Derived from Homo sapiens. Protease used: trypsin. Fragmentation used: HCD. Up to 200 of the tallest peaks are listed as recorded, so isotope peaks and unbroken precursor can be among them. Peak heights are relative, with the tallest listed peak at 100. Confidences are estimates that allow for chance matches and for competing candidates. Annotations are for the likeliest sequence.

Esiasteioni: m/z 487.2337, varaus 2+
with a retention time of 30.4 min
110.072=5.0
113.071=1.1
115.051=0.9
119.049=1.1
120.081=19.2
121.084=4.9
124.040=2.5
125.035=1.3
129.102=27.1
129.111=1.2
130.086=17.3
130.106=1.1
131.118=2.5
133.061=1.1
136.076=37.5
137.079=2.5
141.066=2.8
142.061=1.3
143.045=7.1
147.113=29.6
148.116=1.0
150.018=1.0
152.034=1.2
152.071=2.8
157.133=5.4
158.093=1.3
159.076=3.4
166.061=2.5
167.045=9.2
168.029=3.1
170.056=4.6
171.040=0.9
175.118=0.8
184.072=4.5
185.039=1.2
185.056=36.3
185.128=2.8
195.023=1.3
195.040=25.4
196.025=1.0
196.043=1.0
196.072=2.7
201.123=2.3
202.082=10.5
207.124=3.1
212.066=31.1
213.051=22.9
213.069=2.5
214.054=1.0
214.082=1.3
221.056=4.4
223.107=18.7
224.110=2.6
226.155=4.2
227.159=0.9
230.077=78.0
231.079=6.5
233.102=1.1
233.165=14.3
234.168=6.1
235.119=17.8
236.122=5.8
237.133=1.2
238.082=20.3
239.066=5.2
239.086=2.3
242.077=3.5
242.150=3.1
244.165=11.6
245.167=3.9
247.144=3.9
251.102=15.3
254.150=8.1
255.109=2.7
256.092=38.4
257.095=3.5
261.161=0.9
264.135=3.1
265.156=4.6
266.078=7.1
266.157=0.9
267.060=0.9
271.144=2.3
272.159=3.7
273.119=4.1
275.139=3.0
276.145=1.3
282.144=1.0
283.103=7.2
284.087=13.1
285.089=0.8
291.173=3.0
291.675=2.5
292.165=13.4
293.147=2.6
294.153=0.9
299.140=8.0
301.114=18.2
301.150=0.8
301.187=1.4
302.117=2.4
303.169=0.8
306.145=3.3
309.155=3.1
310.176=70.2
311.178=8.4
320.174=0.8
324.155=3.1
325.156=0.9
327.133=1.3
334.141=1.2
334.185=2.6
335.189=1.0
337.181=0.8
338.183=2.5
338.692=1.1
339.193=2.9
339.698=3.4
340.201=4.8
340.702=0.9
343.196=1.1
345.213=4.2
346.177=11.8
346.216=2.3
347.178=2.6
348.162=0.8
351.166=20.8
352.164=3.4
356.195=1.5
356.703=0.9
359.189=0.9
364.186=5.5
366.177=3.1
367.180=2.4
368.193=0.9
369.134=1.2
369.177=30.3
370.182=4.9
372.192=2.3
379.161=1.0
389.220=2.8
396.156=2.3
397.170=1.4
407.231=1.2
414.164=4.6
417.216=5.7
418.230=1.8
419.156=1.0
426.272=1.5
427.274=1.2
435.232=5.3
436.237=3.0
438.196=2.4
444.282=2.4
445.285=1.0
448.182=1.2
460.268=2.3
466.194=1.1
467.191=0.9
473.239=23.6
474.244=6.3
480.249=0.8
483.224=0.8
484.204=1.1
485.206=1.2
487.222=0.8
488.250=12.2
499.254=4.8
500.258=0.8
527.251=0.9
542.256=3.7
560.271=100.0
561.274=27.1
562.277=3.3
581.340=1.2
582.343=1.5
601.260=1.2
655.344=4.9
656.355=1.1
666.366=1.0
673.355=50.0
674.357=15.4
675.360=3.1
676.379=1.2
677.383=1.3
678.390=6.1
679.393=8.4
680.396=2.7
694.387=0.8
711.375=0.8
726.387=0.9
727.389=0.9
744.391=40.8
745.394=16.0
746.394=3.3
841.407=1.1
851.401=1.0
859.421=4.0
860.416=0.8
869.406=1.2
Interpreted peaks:
ion	m/z
y1 +K	147.113
y2 +Y	310.176
y3 +Y	473.239
y4 +S	560.271
y5 +L	673.355
y5++	337.181
y6 +A	744.391
y7 +N[Deamidated]	859.421
b2 +NN[Deamidated]	230.077
b3 +A	301.114
y1-H2O	129.102
y1-NH3	130.086
y2-H2O	292.165
y2-NH3	293.147
y4-H2O	542.256
y5-H2O	655.344
y6-H2O	726.387
y6-NH3++	364.186
y7-H2O	841.407
b2-H2O	212.066
b2-NH3	213.051
b3-H2O	283.103
b3-NH3	284.087
b4-NH3	397.170
b5-H2O	483.224
b5-NH3	484.204
a2	202.082
a3	273.119
int AL-CO	157.133
int AL	185.128
int LS	201.123
int SY-CO	223.107
int SY	251.102
int ALS-H2O	254.150
int ALS	272.159
int YY-CO	299.140
int YY	327.133
int SYY-H2O	396.156
int SYY	414.164
int LSYY	527.251
imm. Y	136.076
y1-H2O 13C	130.106
imm. Y 13C	137.079
y1 13C	148.116
b2-H2O 13C	213.069
b2-NH3 13C	214.054
int SY-CO 13C	224.110
b2 13C	231.079
b3-NH3 13C	285.089
y2-NH3 13C	294.153
b3 13C	302.117
y2 13C	311.178
y3 13C	474.244
y4 13C	561.274
y4 13C2	562.277
y5 13C	674.357
y5 13C2	675.360
y6 13C	745.394
y6 13C2	746.394
Putative IDs: {"NN[Deamidated]ALSYYK": 0.90, "N[Deamidated]NALSYYK": 0.10}
The fragments leave the site open.
Monoisotopic mass: 972.4553 Da; Precursor mass error: -2.5 ppm; Share of listed intensity explained: 59%; Bond coverage: 7 of 7; From protein: Ceramide transfer protein (CERT1, Q9Y5P4); Residues: 49-56; Residues the ladder does not order: none